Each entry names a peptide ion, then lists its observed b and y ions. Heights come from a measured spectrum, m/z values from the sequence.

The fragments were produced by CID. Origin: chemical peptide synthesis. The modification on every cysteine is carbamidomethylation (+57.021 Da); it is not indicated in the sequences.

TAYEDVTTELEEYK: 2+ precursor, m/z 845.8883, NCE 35
310.176	7	y2
336.155	4	b3
439.219	9	y3
465.198	6	b4
568.261	23	y4
580.225	9	b5
679.293	22	b6
681.345	27	y5
759.846	66	y12^2
780.341	10	b7
810.388	24	y6
881.389	4	b8
911.436	43	y7
1010.431	9	b9
1012.483	100	y8
1111.552	24	y9
1123.515	12	b10
1226.579	46	y10
1252.558	11	b11
1355.621	27	y11
1381.601	10	b12
1518.685	13	y12
1544.664	7	b13

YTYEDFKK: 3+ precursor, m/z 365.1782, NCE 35
147.113	5	y1
211.642	55	y3^2
265.118	24	b2
269.155	5	y4^2
275.208	2	y2
333.676	3	y5^2
415.208	100	y6^2
422.276	2	y3
465.732	95	y7^2
474.211	2	b7^2
537.303	6	y4
557.224	2	b4
666.346	3	y5
672.251	11	b5

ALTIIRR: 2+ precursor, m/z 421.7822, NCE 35
175.119	100	y1
185.128	28	b2
279.198	15	y4^2
286.176	24	b3
329.722	82	y5^2
331.220	13	y2
334.726	9	b6^2
386.264	41	y6^2
399.260	49	b4
444.304	26	y3
512.344	6	b5
557.388	21	y4
658.436	25	y5
668.445	76	b6